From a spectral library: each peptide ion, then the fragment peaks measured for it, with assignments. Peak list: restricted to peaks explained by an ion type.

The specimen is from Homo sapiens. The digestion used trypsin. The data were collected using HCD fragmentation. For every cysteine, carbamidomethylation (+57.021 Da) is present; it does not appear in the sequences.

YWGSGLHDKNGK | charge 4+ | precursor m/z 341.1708
110.07: 285 H immonium
117.07: 60 internal GS-CO
127.05: 13 internal GS-H2O
129.10: 165 y1-H2O
130.09: 45 y1-NH3
136.08: 999 Y immonium
145.06: 67 internal GS
147.11: 41 y1
159.09: 292 W immonium
186.12: 31 y2-H2O
204.13: 54 y2
253.09: 49 internal HD
281.15: 17 y5(2+)
290.16: 30 y8(3+)
301.15: 13 y3-NH3
308.17: 15 internal GLH
318.18: 69 y3
319.17: 87 y9(3+)
322.16: 131 a2
349.68: 194 y6(2+)
350.15: 12 b2
406.22: 16 y7(2+)
423.20: 13 internal GLHD
425.73: 17 y8-H2O(2+)
426.23: 37 y8-NH3(2+)
434.74: 150 y8(2+)
446.27: 50 y4
478.25: 65 y9(2+)
497.76: 43 y10-H2O(2+)
498.25: 37 y10-NH3(2+)
506.76: 144 y10(2+)
544.28: 29 y5-NH3
561.30: 78 y5
681.34: 36 y6-NH3
698.36: 77 y6
Confidence in the match: firm

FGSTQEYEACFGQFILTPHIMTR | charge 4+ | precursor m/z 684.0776
101.07: 94 Q immonium
102.06: 117 E immonium
120.08: 999 F immonium
133.04: 293 C(cam) immonium
136.08: 295 Y immonium
186.09: 168 internal GQ
199.18: 80 internal IL-CO
205.10: 80 b2
227.18: 49 internal IL
232.08: 52 internal AC
233.16: 132 internal FI-CO
261.16: 98 internal FI
265.12: 47 internal EY-CO
293.11: 79 internal EY
329.18: 108 y5(2+)
333.16: 254 internal FGQ
377.71: 145 y6(2+)
407.21: 72 y3
428.23: 94 y7(2+)
446.24: 66 internal GQFI
484.77: 83 y8(2+)
520.29: 67 y4
521.23: 55 b5
541.31: 94 y9(2+)
614.85: 136 y10(2+)
632.26: 52 b6-H2O
650.28: 140 b6
657.35: 54 y5
707.39: 111 y12(2+)
754.40: 673 y6
795.33: 48 b7-H2O
813.34: 90 b7
855.45: 347 y7
942.38: 141 b8
968.54: 425 y8
1013.42: 108 b9
1081.62: 136 y9
1173.46: 89 b10
1228.69: 85 y10
Confidence in the match: firm